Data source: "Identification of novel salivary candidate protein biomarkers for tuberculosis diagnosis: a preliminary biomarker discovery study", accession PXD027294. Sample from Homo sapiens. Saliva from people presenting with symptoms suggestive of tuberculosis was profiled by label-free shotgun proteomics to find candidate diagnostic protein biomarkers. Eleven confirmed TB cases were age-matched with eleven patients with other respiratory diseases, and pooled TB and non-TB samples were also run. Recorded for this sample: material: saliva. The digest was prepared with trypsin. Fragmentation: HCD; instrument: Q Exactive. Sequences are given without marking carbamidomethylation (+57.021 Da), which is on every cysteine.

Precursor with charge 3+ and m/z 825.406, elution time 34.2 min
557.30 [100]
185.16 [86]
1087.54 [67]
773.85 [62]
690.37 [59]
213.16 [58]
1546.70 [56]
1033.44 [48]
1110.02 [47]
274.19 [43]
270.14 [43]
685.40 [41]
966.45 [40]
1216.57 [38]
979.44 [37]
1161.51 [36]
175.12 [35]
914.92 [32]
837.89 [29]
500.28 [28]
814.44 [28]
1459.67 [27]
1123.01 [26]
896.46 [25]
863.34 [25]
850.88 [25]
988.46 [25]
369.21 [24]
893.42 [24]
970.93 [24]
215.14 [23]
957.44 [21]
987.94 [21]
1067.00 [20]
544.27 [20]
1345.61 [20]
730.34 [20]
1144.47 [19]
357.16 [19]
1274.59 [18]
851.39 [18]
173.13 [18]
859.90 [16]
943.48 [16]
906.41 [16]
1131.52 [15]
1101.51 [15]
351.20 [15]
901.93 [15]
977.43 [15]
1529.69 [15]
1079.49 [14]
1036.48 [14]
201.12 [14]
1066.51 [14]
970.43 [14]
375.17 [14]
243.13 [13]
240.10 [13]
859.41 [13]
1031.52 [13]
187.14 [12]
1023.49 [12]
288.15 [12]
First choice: unidentified